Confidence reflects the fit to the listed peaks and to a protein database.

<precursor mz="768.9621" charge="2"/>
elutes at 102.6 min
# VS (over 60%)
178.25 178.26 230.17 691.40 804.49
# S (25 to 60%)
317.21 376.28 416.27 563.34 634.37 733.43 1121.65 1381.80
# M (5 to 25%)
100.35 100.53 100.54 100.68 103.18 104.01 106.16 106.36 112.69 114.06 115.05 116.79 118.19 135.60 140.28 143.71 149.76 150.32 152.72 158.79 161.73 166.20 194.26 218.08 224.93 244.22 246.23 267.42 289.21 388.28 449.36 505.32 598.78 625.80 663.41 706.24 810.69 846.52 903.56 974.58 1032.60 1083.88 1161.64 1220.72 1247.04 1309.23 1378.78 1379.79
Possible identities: {"[TMT6plex]-SVFQLVEEK[TMT6plex]": "99%"}
Modifications: a TMT 6/10/11-plex tag on the N-terminus and a TMT 6/10/11-plex tag on K9 | Molecular formula: C65[13C]8H119N13[15N]2O20 | Calculated monoisotopic mass: 1535.8965 Da | Explained intensity: 51% | Bond coverage: 8 of 8 | Protein match: Rubrerythrin (Dhaf_2235, B8FSQ7) | Protein positions: 203-211 | Observed mass: 1535.910 Da
Fragment assignments: 230.17 -> tag ion, 289.21 -> a1, 317.21 -> b1, 376.28 -> y1, 388.28 -> a2, 416.27 -> b2, 505.32 -> y2, 563.34 -> b3, 634.37 -> y3, 663.41 -> a4, 691.40 -> b4, 733.43 -> y4, 804.49 -> b5, 846.52 -> y5, 903.56 -> b6, 974.58 -> y6, 1032.60 -> b7, 1121.65 -> y7, 1161.64 -> b8, 1220.72 -> y8

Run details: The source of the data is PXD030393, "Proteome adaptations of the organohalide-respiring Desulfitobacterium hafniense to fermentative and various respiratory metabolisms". This sample is of Desulfitobacterium hafniense DCB-2 origin. Experimental condition: strain: DCB-2; material: cells; extract: OFF-Gel peptide fraction; fraction: 03. Digestion of the proteins employed trypsin. Data were collected with HCD fragmentation on Orbitrap Fusion Lumos.